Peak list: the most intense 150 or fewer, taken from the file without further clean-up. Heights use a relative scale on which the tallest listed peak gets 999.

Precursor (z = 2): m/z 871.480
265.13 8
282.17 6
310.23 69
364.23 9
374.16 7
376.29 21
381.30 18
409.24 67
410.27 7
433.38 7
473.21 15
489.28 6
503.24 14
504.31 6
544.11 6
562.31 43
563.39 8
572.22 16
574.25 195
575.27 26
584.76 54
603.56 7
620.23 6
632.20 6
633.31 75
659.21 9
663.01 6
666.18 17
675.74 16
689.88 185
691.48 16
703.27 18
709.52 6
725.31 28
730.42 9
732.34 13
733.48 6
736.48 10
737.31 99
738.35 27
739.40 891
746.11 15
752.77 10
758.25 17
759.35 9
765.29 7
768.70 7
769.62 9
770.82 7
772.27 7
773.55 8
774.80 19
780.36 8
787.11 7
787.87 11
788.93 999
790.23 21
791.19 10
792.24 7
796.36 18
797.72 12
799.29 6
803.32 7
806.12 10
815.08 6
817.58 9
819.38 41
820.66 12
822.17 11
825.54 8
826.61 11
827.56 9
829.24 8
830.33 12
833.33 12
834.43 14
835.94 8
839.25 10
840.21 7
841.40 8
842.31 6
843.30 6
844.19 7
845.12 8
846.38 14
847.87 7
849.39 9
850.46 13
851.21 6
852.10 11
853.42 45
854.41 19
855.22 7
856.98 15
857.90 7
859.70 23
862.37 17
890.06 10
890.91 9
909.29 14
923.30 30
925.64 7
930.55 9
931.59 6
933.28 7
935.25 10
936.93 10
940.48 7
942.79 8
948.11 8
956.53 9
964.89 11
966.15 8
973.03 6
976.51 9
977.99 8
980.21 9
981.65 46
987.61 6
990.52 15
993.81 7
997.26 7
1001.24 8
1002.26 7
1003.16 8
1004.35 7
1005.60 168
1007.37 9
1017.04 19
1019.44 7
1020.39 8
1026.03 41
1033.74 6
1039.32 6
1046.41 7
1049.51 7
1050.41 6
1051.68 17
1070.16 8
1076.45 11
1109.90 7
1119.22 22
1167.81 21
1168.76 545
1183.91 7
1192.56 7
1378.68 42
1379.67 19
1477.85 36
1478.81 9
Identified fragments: 574.25: y(5), 737.31: y(6), 923.30: y(7), 819.38: b(5), 1005.60: b(6), 1168.76: b(7), 1378.68: b(9), 1477.85: b(10), 575.27: y(5) isotope, 738.35: y(6) isotope, 1379.67: b(9) isotope, 1478.81: b(10) isotope
Best hit: (tmt)-LNYAQWYPIVVF
Probability correct: 99%
Modified residues: a TMT 6/10/11-plex tag on the N-terminus
Elemental formula: C85[13C]4H125N16[15N]O19
Intensity explained: 25%
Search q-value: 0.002
Peptide ends: one end was not made by the enzyme

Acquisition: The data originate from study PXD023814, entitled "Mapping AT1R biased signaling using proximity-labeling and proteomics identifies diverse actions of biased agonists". The biological material was derived from Homo sapiens. Sample details: material: cells (streptavidin-enriched proximity-labeled proteins); genotype: doxycycline-inducible AT1R-APEX overexpression; extract: biotin-streptavidin enrichment; method: TMT multiplexed labeling, Orbitrap. The digesting enzyme was trypsin. The peptide ions were fragmented by CID. MS2 resolution: low (0.5 m/z tolerance).